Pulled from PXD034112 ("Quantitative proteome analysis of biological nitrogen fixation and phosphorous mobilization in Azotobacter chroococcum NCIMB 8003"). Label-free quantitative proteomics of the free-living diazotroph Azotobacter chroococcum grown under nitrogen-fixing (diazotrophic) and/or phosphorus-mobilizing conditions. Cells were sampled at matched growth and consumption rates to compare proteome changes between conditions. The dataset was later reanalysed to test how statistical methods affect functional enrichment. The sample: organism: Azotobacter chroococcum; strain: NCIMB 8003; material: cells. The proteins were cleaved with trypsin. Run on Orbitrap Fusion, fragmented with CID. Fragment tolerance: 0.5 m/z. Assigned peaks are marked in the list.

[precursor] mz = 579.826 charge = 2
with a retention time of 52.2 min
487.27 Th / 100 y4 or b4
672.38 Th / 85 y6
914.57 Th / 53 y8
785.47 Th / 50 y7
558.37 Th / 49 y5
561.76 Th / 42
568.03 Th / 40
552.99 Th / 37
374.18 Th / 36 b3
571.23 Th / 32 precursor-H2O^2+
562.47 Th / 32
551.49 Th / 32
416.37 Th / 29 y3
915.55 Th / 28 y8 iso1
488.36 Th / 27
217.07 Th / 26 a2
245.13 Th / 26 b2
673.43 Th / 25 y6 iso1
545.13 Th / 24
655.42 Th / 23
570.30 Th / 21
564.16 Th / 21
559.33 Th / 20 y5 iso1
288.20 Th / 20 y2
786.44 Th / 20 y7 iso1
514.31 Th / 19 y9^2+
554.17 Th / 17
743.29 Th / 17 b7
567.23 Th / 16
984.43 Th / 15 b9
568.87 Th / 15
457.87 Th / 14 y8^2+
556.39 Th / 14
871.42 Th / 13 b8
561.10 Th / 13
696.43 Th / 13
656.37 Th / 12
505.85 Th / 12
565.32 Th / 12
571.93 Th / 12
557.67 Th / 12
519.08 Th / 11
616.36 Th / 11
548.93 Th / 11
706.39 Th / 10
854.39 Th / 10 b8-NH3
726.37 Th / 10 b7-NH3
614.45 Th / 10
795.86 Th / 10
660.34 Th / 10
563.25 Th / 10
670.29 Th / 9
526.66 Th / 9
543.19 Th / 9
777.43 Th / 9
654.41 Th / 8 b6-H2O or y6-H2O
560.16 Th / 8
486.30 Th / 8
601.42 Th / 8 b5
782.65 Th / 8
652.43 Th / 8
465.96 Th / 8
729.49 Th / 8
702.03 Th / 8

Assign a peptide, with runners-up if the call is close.
MLELNAAQIR
Reliability: 99%

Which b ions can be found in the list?
b2, b3, b5, b7, b8 and b9.